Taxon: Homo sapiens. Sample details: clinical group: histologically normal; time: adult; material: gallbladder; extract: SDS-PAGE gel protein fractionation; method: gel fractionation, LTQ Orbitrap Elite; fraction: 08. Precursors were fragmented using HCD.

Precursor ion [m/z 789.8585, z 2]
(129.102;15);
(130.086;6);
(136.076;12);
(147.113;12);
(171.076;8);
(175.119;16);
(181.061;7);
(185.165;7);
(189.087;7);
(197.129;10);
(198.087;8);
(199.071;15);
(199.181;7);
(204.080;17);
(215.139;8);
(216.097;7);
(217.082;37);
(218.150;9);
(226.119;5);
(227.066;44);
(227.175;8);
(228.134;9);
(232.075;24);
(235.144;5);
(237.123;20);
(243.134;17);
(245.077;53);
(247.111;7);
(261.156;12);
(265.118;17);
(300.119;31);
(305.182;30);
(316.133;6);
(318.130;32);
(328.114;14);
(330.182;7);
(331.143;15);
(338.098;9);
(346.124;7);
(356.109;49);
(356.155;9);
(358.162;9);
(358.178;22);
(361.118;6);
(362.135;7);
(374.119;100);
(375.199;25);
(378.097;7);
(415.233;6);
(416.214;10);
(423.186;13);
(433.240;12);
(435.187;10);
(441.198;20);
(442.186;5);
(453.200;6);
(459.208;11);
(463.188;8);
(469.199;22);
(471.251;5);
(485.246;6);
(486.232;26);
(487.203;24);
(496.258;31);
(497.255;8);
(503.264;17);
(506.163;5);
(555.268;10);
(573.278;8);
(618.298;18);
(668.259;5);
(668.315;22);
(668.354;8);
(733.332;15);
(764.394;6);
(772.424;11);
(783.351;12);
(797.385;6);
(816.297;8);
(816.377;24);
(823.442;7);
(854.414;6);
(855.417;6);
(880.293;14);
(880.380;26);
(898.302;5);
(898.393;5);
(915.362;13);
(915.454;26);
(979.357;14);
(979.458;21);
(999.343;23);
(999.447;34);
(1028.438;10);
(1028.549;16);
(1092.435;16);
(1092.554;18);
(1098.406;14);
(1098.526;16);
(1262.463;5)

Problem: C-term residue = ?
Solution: Residue: lysine (K).

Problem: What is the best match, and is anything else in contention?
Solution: EDEILVM(ox)DDQNNK (good)

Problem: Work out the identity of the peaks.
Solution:
y1-18 129.102
y1-17 130.086
y1 147.113
a2 217.082
b2-18 227.066
b2 245.077
y2 261.156
a3 346.124
b3-18 356.109
int(DEI) 358.162
b3 374.119
y3 375.199
int(M(ox)DD) 378.097
a4 459.208
b4-18 469.199
y4-18 485.246
y4-17 486.232
b4 487.203